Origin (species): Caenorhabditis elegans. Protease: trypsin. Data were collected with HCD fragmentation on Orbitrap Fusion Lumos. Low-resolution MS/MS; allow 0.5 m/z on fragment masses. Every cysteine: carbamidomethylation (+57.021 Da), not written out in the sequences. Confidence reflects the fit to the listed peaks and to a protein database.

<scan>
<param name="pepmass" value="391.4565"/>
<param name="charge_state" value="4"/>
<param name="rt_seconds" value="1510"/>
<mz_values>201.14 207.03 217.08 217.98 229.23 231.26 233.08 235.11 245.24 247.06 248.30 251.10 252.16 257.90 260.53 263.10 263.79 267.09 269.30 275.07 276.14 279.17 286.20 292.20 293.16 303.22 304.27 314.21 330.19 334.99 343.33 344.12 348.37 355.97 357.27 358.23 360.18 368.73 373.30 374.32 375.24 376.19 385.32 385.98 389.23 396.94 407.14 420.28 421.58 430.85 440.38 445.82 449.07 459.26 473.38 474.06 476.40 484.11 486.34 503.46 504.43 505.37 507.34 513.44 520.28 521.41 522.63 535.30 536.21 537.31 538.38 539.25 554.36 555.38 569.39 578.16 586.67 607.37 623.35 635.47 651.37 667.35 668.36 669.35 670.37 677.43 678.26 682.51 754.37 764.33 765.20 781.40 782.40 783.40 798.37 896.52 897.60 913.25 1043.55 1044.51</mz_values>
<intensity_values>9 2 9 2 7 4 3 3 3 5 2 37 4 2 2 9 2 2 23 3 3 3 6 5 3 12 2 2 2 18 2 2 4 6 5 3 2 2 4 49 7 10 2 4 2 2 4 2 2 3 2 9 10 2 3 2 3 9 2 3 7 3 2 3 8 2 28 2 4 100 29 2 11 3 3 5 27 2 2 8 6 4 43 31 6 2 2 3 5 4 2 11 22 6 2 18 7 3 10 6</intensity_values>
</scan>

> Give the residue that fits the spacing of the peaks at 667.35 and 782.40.
A difference of 115.05 is observed; it matches aspartate (D), residue mass 115.03.

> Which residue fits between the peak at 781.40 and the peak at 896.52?
With a residue mass of 115.03, aspartate (D) matches the gap of 115.12.

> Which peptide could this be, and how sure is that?
LDYKFDLMYAKR
Posterior probability: 0.99

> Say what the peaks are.
201.14 a2+ | 229.23 b2+ | 269.30 y4++ | 286.20 y2-NH3+ | 303.22 y2+ | 334.99 y5++ | 357.27 y3-NH3+ | 374.32 y3+ | 375.24 y3+ isotope | 445.82 y10+++ | 449.07 y7++ | 484.11 y11+++ | 522.63 y8++ | 537.31 y4+ | 538.38 y4+ isotope | 586.67 y9++ or b9-H2O++ | 651.37 y5-NH3+ | 667.35 b5+ | 668.36 y5+ | 781.40 y6+ | 782.40 b6+ | 783.40 b6+ isotope | 896.52 y7+ | 897.60 y7+ isotope | 1043.55 y8+ | 1044.51 y8+ isotope

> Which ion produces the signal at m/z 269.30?
Peak m/z 269.30 -> y4++: the last 4 residues (YAKR), charge 2+.

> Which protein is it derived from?
Tubulin alpha-2 chain (tba-2, P34690), residues 389 to 400 (not unique: other genes encoding it, 4).

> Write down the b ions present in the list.
b2, b5 and b6.